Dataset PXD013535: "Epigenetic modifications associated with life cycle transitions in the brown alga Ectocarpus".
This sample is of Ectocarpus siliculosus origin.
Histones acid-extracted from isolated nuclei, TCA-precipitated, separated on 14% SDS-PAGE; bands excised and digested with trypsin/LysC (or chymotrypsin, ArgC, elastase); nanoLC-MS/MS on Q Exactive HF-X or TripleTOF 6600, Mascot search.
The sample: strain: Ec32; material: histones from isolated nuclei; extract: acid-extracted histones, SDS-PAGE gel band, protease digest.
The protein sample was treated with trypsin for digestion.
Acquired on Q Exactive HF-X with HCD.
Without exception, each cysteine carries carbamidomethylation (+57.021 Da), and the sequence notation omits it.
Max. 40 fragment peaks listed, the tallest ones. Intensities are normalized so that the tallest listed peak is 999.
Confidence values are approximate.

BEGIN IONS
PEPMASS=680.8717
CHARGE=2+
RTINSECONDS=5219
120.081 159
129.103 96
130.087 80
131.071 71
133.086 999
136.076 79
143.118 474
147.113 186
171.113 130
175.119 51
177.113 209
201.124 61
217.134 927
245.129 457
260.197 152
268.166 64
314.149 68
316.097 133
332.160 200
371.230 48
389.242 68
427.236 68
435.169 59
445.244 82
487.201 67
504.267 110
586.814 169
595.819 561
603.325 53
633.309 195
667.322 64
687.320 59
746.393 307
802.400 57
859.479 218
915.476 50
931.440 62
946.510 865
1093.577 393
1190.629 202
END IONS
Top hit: GLPFSLLEDEIK (0.99)
PTMs: none
Elemental formula: C63H101N13O20
Monoisotopic mass: 1359.7286 Da
Mass error: +0.2 ppm
Intensity explained: 76%
Backbone bonds with an ion: 10 of 11
Source protein: G-rich sequence factor 1 (Esi_0003_0002, D7FVS6)
Location: 316-327
Taxon: Ectocarpus siliculosus
Matched peaks: 120.081: imm(F) | 129.103: y1-H2O | 130.087: y1-NH3 | 143.118: a2 | 147.113: y1 | 171.113: b2 | 201.124: SL internal | 217.134: PF-CO internal | 245.129: PF internal | 260.197: y2 | 268.166: b3 | 314.149: PFS-H2O internal | 332.160: PFS internal | 371.230: y3-H2O | 389.242: y3 | 445.244: LPFS internal | 487.201: LEDE internal | 504.267: y4 | 586.814: y10-H2O 2+ | 595.819: y10 2+ | 633.309: y5 | 746.393: y6 | 859.479: y7 | 946.510: y8 | 1093.577: y9 | 1190.629: y10